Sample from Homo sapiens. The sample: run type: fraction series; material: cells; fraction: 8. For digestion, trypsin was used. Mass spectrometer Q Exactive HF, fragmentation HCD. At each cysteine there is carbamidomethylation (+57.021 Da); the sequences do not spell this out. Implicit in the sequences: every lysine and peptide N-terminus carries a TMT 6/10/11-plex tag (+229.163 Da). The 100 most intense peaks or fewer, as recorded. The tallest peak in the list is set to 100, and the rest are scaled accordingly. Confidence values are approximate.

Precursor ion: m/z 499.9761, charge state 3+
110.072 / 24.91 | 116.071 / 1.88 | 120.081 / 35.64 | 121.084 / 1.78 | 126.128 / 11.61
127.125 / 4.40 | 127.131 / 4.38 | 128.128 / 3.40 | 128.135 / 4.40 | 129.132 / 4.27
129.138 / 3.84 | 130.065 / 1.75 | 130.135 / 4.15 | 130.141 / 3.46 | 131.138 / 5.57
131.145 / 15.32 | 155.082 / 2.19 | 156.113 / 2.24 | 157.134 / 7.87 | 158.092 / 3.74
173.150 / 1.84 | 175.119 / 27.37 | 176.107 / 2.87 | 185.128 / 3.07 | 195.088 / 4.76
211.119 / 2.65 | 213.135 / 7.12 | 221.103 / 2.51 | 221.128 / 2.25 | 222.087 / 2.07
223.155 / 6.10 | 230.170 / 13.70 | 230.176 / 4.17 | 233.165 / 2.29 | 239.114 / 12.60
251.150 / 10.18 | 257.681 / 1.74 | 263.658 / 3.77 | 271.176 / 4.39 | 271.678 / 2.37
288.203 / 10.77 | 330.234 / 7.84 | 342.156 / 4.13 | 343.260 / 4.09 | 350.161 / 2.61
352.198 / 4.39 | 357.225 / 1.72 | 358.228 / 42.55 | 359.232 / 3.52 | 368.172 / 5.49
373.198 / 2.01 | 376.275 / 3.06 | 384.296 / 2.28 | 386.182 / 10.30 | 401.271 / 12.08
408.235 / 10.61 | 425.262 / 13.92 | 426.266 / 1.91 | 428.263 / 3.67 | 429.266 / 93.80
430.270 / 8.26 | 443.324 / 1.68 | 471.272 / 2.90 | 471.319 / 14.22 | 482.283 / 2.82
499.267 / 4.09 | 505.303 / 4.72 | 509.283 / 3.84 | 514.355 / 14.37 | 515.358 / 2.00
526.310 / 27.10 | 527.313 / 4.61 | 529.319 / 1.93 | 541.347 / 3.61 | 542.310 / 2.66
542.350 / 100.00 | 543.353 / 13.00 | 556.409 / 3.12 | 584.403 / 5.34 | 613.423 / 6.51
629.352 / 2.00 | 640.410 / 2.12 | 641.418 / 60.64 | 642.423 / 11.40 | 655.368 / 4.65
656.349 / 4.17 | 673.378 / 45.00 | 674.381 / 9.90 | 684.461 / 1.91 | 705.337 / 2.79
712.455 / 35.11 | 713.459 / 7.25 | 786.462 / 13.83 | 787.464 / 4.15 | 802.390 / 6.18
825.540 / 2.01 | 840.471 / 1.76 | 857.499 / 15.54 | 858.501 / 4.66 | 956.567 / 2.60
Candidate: QALVAIFTHLR (99%)
PTMs: only the fixed ones; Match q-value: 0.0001; Protein: Cytoplasmic dynein 1 heavy chain 1 (DYNC1H1, Q14204); Stretches of unproven order: none
Peak annotations: 110.07 Imm-H; 120.08 Imm-F; 121.08 Imm-F 13C; 126.13 reporter; 127.13 reporter; 127.13 reporter; 128.13 reporter; 128.14 reporter; 129.13 reporter; 129.14 reporter; 130.14 reporter; 130.14 reporter; 131.14 reporter; 131.15 reporter; 157.13 AL-CO internal; 158.09 y1-NH3; 175.12 y1; 185.13 AL internal; 211.12 TH-CO internal; 213.14 y3++; 221.10 TH-H2O internal; 223.16 HL-CO internal; 230.17 cleaved tag; 239.11 TH internal; 251.15 HL internal; 263.66 y4++; 271.18 y2-NH3; 288.20 y2; 330.23 a1; 352.20 THL internal; 357.23 y9+++; 358.23 b1; 359.23 b1 13C; 368.17 FTH-H2O internal; 386.18 FTH internal; 401.27 a2; 408.24 y3-NH3; 425.26 y3; 426.27 y3 13C; 429.27 b2; 430.27 b2 13C; 499.27 IFTH internal; 509.28 y4-NH3; 514.36 a3; 515.36 a3 13C; 526.31 y4; 527.31 y4 13C; 542.35 b3; 543.35 b3 13C; 613.42 a4; 641.42 b4; 642.42 b4 13C; 655.37 y5-H2O; 656.35 y5-NH3; 673.38 y5; 674.38 y5 13C; 684.46 a5; 712.46 b5; 713.46 b5 13C; 786.46 y6; 787.46 y6 13C; 825.54 b6; 840.47 y7-NH3; 857.50 y7; 858.50 y7 13C; 956.57 y8